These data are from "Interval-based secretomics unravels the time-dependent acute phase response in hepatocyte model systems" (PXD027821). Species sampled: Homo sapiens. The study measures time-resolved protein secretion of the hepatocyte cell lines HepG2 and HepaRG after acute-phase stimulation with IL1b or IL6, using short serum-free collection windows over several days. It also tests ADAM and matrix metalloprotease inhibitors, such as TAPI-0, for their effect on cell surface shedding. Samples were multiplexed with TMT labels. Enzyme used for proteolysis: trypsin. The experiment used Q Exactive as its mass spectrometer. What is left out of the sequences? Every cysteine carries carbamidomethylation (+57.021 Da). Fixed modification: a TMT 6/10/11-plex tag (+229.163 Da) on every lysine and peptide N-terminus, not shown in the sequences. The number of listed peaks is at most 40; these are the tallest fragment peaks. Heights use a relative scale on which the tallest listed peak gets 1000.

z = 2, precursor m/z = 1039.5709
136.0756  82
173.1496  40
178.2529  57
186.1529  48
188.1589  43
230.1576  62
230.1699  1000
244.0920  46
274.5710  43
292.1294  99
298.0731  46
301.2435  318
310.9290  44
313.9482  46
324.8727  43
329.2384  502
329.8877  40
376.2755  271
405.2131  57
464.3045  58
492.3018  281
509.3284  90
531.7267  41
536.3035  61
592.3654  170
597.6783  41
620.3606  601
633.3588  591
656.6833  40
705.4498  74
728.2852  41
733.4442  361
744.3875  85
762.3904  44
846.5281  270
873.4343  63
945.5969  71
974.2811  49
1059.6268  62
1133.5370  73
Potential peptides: {"VYQLLVNEQEPCK": "high"}
PTMs: only the fixed ones | Elemental formula: C87[13C]8H154N20[15N]2O27S | Calculated monoisotopic mass: 2077.1284 Da | Precursor error: -0.5 ppm | Matched intensity: 85% | Bond coverage: 9 of 12 | From protein: Ubiquitin carboxyl-terminal hydrolase 47 (USP47, Q96K76) | Species: Homo sapiens | Precursor neutral mass: 2077.127 Da
Peaks accounted for:
136.0756  82 (immonium Y)
173.1496  40 (n/a)
178.2529  57 (n/a)
186.1529  48 (n/a)
188.1589  43 (n/a)
230.1576  62 (n/a)
230.1699  1000 (intact tag)
244.0920  46 (int NE)
274.5710  43 (n/a)
292.1294  99 (int YQ)
298.0731  46 (n/a)
301.2435  318 (a1)
310.9290  44 (n/a)
313.9482  46 (n/a)
324.8727  43 (n/a)
329.2384  502 (b1)
329.8877  40 (n/a)
376.2755  271 (y1)
405.2131  57 (int YQL)
464.3045  58 (a2)
492.3018  281 (b2)
509.3284  90 (n/a)
531.7267  41 (n/a)
536.3035  61 (y2)
592.3654  170 (a3)
597.6783  41 (n/a)
620.3606  601 (b3)
633.3588  591 (y3)
656.6833  40 (n/a)
705.4498  74 (a4)
728.2852  41 (n/a)
733.4442  361 (b4)
744.3875  85 (y4-H2O)
762.3904  44 (n/a)
846.5281  270 (b5)
873.4343  63 (y5-NH3)
945.5969  71 (b6)
974.2811  49 (n/a)
1059.6268  62 (n/a)
1133.5370  73 (y7)